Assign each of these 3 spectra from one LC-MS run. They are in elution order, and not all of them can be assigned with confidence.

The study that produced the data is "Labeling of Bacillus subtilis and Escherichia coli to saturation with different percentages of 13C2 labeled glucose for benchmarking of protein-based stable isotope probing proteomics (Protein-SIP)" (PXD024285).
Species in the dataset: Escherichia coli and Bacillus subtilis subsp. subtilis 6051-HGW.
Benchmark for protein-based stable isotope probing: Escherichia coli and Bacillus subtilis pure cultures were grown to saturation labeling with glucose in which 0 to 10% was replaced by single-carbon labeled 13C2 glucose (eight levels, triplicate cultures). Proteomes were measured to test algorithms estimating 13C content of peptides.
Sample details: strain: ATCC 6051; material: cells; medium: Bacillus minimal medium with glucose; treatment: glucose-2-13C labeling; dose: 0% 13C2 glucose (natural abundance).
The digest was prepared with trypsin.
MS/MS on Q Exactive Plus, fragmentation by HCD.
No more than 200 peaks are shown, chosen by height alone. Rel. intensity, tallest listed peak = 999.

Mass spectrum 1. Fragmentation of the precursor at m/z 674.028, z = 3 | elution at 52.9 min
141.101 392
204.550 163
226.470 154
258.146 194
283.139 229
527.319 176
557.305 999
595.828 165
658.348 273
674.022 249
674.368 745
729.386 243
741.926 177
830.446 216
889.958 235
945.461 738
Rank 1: K[Carbamidomethyl]LLDGTYKVDTATPANQK
ID confidence: 20%
Other candidates: KLLDGTYK[Carbamidomethyl]VDTATPANQK (15%)
Ions assigned for the first candidate:
| m/z | ion |
|---|---|
| 141.10 | b2-H2O²⁺ |
| 258.15 | y2-NH3 |
| 283.14 | int PAN |
| 527.32 | b4 |
| 557.31 | y5 |
| 595.83 | b10²⁺ |
| 658.35 | y6 |
| 729.39 | y7 |
| 830.45 | y8 |
| 945.46 | y9 |

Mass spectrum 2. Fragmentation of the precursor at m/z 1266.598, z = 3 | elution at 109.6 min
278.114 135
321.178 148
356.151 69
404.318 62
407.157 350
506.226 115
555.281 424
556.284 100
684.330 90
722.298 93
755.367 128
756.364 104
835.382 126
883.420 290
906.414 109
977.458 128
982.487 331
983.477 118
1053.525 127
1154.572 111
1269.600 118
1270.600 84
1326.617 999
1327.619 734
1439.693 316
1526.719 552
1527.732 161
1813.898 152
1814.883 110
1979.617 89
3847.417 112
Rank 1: NYEVSELAANYDNETGLVSSISIGDTAVQAESFSSK via the M+2 peak
ID confidence: 95%
Formula: C162H251N41O64
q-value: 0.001
Ions assigned:
| m/z | ion |
|---|---|
| 278.11 | b2 |
| 321.18 | y3 |
| 407.16 | b3 |
| 506.23 | b4 |
| 555.28 | y5 |
| 556.28 | y5+i |
| 684.33 | y6 |
| 722.30 | b6 |
| 755.37 | y7 |
| 756.36 | y7+i |
| 835.38 | b7 |
| 883.42 | y8 |
| 906.41 | b8 |
| 977.46 | b9 |
| 982.49 | y9 |
| 1053.53 | y10 |
| 1154.57 | y11 |
| 1269.60 | y12 |
| 1270.60 | y12+i |
| 1326.62 | y13 |
| 1327.62 | y13+i |
| 1439.69 | y14 |
| 1526.72 | y15 |
| 1527.73 | y15+i |
| 1813.90 | y18 |

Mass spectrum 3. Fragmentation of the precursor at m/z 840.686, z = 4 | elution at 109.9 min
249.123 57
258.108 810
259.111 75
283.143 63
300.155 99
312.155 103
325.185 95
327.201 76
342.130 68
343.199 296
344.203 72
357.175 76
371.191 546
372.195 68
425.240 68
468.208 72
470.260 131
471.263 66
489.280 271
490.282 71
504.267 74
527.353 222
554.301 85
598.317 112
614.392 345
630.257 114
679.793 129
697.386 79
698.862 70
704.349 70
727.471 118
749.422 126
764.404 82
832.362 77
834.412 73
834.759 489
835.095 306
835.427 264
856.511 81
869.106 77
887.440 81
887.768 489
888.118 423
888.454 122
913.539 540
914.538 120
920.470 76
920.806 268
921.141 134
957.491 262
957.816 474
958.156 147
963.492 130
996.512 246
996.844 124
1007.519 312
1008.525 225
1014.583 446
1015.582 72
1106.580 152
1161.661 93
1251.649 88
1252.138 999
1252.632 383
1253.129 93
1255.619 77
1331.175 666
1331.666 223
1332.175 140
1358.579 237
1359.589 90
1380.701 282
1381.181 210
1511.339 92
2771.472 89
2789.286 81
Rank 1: AGEIVQVGTPDEILRNPAN[Deamidated]EFVEEFIGKER via the M+2 peak
ID confidence: 30%
Other candidates: AGEIVQVGTPDEILRN[Deamidated]PANEFVEEFIGKER via the M+2 peak (30%); AGEIVQVGTPDEILRNPANEFVEEFIGKER via the M+3 peak (25%)
Ions assigned for the first candidate:
| m/z | ion |
|---|---|
| 258.11 | b3 |
| 259.11 | b3+i |
| 283.14 | int NPA |
| 300.16 | int GEI |
| 327.20 | int VQV |
| 342.13 | int PDE |
| 343.20 | a4 |
| 344.20 | a4+i |
| 371.19 | b4 |
| 372.20 | b4+i |
| 470.26 | b5 |
| 471.26 | b5+i |
| 489.28 | y4 |
| 490.28 | y4+i |
| 504.27 | y8²⁺ |
| 598.32 | b6 |
| 697.39 | b7 |
| 749.42 | y6 |
| 764.40 | y19³⁺ |
| 887.77 | y23³⁺ |
| 920.81 | y24³⁺ |
| 921.14 | y24³⁺+i |
| 963.49 | y25³⁺ |
| 996.51 | y26³⁺ |
| 996.84 | y26³⁺+i |
| 1007.52 | y8 |
| 1008.53 | y8+i |
| 1106.58 | y9 |
| 1252.14 | y21²⁺ |
| 1252.63 | y21²⁺+i |
| 1253.13 | y21²⁺+2i |
| 1331.18 | y23²⁺ |
| 1331.67 | y23²⁺+i |
| 1332.18 | y23²⁺+2i |
| 1380.70 | y24²⁺ |